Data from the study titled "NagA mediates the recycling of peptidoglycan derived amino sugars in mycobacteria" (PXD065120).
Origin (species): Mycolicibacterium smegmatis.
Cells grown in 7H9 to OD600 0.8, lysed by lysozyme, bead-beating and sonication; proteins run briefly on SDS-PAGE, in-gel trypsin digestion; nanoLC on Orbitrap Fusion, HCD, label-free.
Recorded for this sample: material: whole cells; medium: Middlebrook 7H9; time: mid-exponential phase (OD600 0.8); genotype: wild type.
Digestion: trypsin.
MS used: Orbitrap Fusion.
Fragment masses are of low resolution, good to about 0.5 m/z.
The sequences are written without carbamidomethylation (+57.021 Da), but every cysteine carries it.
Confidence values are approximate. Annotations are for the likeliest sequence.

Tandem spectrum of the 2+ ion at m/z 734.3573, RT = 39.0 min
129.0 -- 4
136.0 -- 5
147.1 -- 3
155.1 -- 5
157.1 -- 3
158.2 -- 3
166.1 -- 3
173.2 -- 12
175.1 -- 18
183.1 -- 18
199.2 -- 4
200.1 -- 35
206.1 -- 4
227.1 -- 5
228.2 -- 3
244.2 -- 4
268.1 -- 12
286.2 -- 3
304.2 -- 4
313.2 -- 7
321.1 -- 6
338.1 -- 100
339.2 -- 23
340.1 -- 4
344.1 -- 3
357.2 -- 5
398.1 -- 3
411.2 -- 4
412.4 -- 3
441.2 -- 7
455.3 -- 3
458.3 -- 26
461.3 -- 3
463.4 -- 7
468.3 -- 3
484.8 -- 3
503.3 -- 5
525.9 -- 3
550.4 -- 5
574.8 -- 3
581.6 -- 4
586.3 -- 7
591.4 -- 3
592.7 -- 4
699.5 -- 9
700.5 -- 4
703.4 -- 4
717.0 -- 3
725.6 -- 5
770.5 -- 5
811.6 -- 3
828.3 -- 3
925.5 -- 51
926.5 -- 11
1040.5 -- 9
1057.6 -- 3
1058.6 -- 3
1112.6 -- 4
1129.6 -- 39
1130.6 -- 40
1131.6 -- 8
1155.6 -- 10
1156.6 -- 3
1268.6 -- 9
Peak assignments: y8 = 925.5, b2 = 200.1, y4 = 458.3, b2-NH3 = 183.1, y1 = 175.1, y8 isotope = 926.5, y10 = 1155.6, y9 = 1040.5, y6 = 699.5, y11 = 1268.6, y8++ = 463.4, y5 = 586.3, b3 = 313.2, y4-NH3 = 441.2, b4-NH3 = 411.2, y2 = 304.2, y6 isotope = 700.5, y3-NH3 = 344.1, y1-NH3 = 158.2, y1-H2O = 157.1, y2-H2O = 286.2, y10 isotope = 1156.6
Putative peptide: AQLDDPELQPGER (99%)
PTMs: none | Formula: C61H98N18O24 | Calculated mass: 1466.7001 Da | Error: -0.1 ppm | Explained intensity: 41% | Cleavages seen: 9 of 12 | Protein match: DNA 3'-5' helicase (MSMEI_5776, I7GFW3) | Residues: 462-474 | Protein's organism: Mycolicibacterium smegmatis | Measured neutral mass: 1466.700 Da